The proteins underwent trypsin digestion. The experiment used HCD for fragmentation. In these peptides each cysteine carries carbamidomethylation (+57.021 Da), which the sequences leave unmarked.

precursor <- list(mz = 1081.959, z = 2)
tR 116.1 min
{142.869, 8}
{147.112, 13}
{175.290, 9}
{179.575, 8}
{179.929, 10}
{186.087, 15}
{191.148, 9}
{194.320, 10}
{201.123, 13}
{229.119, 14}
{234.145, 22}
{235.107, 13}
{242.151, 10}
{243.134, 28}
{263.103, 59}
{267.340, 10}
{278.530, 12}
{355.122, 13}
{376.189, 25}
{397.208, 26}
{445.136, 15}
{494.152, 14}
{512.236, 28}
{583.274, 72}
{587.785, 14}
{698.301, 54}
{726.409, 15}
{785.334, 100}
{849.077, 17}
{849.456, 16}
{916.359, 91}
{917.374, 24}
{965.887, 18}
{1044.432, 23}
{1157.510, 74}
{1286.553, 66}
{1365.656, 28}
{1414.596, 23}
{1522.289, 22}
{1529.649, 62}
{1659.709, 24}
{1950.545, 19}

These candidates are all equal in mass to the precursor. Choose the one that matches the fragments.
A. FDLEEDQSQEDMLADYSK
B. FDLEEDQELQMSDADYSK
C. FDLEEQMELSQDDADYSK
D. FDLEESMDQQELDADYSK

(B)
Count the b and y ions that match: 10 for A, 15 for B, 9 for C and 9 for D.

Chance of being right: 0.99
Assignments:
785.334 → y7
916.359 → y8
1157.510 → y10
583.274 → y5
1286.553 → y11
1529.649 → y13
263.103 → b2
698.301 → y6
243.134 → int LE
512.236 → y4
397.208 → y3
376.189 → b3
1044.432 → y9
1414.596 → y12
234.145 → y2
229.119 → int DL
147.112 → y1
201.123 → int DL-CO
235.107 → a2
242.151 → int LQ